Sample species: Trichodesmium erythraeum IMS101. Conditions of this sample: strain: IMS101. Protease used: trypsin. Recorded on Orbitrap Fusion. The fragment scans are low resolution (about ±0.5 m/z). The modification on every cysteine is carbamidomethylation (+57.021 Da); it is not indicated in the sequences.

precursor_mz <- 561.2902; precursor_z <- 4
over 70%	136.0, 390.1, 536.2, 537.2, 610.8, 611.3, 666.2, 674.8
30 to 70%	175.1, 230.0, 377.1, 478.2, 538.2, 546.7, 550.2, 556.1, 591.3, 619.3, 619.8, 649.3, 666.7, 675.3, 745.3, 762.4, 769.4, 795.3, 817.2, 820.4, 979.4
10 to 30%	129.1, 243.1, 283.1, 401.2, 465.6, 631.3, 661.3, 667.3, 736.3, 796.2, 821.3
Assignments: 175.1 (y(1)); 390.1 (y(3)); 537.2 (y(4)); 666.2 (y(5)); 795.3 (y(6)); 230.0 (b(2)); 377.1 (b(3)); 745.3 (b(6)); 979.4 (b(8)); 546.7 (b(9)^2); 611.3 (b(10)^2); 674.8 (b(11)^2); 538.2 (y(4)+i); 796.2 (y(6)+i)
Candidate: DNFLVRPHLQQVEEFSQR
How sure: 0.99
Modifications: none
Formula: C99H152N30O30
Theoretical neutral mass: 2241.1291 Da
Precursor error: +1.2 ppm
Bonds covered: 12 of 17
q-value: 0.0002
Organism: Trichodesmium erythraeum
Measured neutral mass: 2241.132 Da
Order taken from the database: D1-N2, L4-R6, P7-H8, S16-Q17